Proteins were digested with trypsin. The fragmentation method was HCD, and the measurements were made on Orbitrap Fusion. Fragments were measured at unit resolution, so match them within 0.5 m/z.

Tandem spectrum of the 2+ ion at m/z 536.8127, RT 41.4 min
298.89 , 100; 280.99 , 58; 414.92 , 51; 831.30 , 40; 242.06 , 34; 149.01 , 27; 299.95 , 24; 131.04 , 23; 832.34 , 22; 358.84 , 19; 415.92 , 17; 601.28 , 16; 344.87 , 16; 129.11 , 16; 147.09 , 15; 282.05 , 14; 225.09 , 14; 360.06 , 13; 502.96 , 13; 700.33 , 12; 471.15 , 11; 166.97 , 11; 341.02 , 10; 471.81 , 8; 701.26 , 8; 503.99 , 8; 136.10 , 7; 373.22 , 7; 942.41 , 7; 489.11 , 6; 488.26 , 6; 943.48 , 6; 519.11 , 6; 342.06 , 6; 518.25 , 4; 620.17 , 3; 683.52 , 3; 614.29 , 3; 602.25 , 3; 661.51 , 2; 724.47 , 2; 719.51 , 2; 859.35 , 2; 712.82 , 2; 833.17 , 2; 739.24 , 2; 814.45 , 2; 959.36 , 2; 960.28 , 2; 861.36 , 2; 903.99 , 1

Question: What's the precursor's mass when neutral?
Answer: From (m/z − 1.00728) × 2 we get 1071.611 Da.

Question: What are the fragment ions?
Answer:
mz,ion
147.09,y1
488.26,y5
601.28,y6
700.33,y7
831.30,y8
242.06,b2
373.22,b3
129.11,y1-H2O
471.15,y5-NH3
942.41,y9-NH3
225.09,b2-NH3
602.25,y6 isotope
832.34,y8 isotope

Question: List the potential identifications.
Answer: LQMVLQAAAK (prob. 0.99)

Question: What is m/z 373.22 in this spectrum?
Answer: The peak at m/z 373.22 is the ion b3, which here means the first 3 residues (LQM), charge 1+.

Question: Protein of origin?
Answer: Arginine/serine-rich coiled-coil 1 L homeolog (rsrc1.L, Q05AU3), residues 175 to 184; it is shared, with other genes numbering 2.

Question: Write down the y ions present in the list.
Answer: y1, y5, y6, y7 and y8.